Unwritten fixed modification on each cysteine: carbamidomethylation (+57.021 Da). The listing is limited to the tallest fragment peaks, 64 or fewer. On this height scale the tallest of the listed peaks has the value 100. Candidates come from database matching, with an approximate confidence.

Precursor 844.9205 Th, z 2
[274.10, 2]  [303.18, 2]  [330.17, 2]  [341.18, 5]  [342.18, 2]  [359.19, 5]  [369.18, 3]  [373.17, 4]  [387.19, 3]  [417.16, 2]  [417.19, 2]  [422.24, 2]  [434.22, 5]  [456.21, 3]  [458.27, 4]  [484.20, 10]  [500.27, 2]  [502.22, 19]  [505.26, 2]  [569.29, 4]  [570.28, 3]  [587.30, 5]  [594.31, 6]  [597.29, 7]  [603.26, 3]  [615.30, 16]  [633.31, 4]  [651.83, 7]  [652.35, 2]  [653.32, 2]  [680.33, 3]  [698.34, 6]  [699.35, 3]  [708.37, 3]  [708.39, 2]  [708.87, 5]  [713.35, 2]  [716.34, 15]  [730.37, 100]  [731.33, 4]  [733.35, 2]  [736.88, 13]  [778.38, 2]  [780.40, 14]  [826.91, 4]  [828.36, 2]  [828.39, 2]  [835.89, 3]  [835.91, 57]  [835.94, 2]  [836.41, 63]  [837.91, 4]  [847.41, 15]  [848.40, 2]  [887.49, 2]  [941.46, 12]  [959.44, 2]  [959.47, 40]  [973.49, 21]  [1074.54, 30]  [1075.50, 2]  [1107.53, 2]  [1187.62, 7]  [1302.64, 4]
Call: ESGIDITKDPQAMQR
Estimated confidence: tentative, 50%
Alternatives: ESGLDITKDPQAMQR (tentative, 50%)
Leucine and isoleucine cannot be told apart here.
Precursor neutral mass: 1687.826 Da
Peak assignments (first sequence): {"y6": 730.37, "precursor-17^2": 836.41, "precursor-18^2": 835.91, "b9": 959.47, "y9": 1074.54, "y8": 973.49, "b5": 502.22, "b6": 615.30, "b7": 716.34, "y14^2": 780.40, "y13^2": 736.88, "b9-18": 941.46, "b5-18": 484.20, "y11^2": 651.83, "b6-18": 597.29, "y10": 1187.62, "y10^2": 594.31, "b7-18": 698.34, "a6": 587.30, "y12^2 isotope": 708.87, "internal KDP": 341.18, "a4": 359.19, "y3": 434.22, "internal SGID": 373.17, "y5": 633.31, "y11": 1302.64, "b4-18": 369.18, "y12^2": 708.37, "b4": 387.19, "y6-17": 713.35, "y4": 505.26, "y2": 303.18, "y3-17": 417.19, "b3": 274.10, "y7-17": 828.36, "internal DIT": 330.17}

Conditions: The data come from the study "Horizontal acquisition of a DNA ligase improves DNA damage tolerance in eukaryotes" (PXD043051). The sample was obtained from Adineta vaga. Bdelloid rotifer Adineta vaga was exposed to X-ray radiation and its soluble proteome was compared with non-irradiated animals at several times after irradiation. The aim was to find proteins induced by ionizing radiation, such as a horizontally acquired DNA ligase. Sample details: material: whole animal soluble protein extract. Protein digestion was performed with trypsin. The instrument was timsTOF Pro.